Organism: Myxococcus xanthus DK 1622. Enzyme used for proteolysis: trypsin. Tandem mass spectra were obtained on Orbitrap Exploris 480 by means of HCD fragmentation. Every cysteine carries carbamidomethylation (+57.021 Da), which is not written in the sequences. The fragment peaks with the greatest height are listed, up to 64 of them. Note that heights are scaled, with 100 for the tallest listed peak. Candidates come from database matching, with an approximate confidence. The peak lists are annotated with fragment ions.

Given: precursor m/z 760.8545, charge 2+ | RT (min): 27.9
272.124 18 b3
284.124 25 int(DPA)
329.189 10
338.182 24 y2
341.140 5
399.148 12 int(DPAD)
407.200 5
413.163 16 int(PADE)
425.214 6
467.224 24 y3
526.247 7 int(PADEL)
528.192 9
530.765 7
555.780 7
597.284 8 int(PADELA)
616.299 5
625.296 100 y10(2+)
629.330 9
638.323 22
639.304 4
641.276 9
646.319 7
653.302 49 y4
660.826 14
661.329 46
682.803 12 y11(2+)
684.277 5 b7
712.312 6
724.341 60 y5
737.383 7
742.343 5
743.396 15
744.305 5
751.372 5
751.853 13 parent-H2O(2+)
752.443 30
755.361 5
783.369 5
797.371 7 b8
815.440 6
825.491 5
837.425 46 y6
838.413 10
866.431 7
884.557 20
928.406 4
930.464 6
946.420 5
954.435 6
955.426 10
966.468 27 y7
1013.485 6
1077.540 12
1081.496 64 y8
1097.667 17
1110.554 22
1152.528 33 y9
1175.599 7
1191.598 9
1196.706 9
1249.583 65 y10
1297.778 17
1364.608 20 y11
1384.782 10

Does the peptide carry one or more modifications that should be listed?
None.

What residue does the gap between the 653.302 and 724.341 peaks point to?
The interval measures 71.039 and matches alanine (A), residue mass 71.037.

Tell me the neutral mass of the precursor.
Mass (neutral) 1519.694 Da, computed as (m/z − 1.00728) × 2.

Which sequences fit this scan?
GVDPADELAWEYR 99%

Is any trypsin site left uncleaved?
Zero missed sites.

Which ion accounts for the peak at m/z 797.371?
The m/z 797.371 peak is b8, meaning the first 8 residues (GVDPADEL), charge 1+.

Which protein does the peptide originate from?
Vitamin B12-dependent ribonucleotide reductase (MXAN_2925, Q1D887), residues 39 to 51.